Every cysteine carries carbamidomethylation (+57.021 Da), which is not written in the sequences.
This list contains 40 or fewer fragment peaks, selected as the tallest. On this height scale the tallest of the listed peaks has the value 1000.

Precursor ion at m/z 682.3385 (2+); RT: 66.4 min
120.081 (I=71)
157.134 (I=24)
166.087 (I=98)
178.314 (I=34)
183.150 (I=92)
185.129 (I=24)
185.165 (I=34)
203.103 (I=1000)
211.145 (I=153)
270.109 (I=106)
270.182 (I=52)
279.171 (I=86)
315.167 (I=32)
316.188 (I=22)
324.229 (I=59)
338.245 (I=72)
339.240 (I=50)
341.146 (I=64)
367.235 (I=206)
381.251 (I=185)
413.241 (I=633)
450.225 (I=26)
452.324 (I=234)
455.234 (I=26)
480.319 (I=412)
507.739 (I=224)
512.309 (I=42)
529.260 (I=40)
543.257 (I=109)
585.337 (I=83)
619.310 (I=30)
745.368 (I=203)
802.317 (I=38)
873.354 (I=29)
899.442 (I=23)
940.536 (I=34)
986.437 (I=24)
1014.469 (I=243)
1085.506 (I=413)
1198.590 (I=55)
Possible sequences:
1. LVRTDCPGDALF 99%
PTMs: only the fixed ones; Formula: C59H94N16O19S; Theoretical neutral mass: 1362.6602 Da; Precursor mass error: +1.7 ppm; Bond coverage: 6 of 11; Source protein: N-acetylmuramoyl-L-alanine amidase (PGLYRP2, Q96PD5); Location: 525-536; Termini: one end was not made by the enzyme
Fragment assignments: imm F (120.08), y1 (166.09), a2 (185.17), internal-PGD (270.11), y2 (279.17), internal-PGDA (341.15), b8^2+ (450.23), b9^2+ (507.74), b10^2+ (543.26), b5 (585.34), y6 (619.31), b6 (745.37), b8 (899.44), b9 (1014.47), b10 (1085.51), b11 (1198.59)

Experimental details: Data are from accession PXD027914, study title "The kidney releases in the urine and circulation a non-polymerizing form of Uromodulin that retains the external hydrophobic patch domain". The sample material stems from Homo sapiens. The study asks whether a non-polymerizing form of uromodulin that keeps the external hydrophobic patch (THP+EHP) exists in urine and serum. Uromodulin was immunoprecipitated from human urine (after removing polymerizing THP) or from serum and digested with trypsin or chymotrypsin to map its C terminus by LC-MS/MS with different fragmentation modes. Enzyme: chymotrypsin. The fragmentation method was HCD.